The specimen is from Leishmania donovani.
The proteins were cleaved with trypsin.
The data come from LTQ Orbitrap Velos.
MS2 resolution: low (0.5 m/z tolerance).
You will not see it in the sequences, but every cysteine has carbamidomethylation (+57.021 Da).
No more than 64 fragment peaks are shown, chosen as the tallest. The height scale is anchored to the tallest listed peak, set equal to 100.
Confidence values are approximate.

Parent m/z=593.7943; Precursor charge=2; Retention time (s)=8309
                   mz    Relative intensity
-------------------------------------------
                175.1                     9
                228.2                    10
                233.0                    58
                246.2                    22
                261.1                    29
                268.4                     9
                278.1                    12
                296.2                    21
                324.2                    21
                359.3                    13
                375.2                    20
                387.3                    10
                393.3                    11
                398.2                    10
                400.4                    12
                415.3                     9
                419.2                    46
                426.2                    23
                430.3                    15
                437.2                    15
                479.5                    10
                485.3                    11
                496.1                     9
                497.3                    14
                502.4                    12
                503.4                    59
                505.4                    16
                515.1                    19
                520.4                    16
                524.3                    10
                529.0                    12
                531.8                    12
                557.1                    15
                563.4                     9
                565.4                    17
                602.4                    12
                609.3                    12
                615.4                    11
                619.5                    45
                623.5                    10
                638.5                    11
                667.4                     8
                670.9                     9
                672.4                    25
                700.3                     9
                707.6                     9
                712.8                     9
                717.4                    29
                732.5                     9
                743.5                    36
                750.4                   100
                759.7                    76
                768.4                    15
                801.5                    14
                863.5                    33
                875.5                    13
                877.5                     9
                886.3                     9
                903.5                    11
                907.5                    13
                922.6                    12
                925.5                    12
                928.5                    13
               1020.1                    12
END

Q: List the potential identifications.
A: CYIMTVPFR [very likely]

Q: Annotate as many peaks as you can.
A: 750.4 y6+; 419.2 y3+ or b3-H2O+; 619.5 y5+; 863.5 y7+; 296.2 a2+; 324.2 b2+; 437.2 b3+; 768.4 b6+; 602.4 y5-NH3+; 175.1 y1+

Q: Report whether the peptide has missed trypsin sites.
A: Missed sites: 0.

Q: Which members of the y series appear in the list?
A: y1, y5, y6 and y7.

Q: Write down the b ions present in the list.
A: b2, b3 and b6.